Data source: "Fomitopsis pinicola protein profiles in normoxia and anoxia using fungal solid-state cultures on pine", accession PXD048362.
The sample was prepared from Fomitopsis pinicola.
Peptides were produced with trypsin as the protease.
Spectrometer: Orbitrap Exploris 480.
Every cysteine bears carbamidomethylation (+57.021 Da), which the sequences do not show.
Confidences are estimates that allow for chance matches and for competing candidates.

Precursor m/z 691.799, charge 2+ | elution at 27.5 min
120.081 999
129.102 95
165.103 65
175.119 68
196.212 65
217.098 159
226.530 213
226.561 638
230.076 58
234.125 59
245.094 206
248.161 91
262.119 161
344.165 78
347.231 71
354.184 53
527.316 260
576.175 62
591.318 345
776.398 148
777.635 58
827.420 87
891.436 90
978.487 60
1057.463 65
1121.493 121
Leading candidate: FNDDDGQPM[+15.9949]VTK
Reliability: 99%
Modified residues: oxidation on M9; Theoretical neutral mass: 1381.5820 Da; Matched intensity: 58%; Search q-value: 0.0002; Source protein: 6-phosphogluconate dehydrogenase, decarboxylating (FOMPIDRAFT_1021897, S8G1G7); Measured neutral mass: 1381.583 Da; Order not shown by the fragments: F1-N2, G6-Q7, P8-M9, T11-K12
What each peak is:
ion	m/z
F immonium	120.081
y1-H2O	129.102
int ND	230.076
a2	234.125
b2-NH3	245.094
y2	248.161
b2	262.119
int PM[+15.9949]V	344.165
y3	347.231
y5	591.318
y7	776.398
y8	891.436
y10	1121.493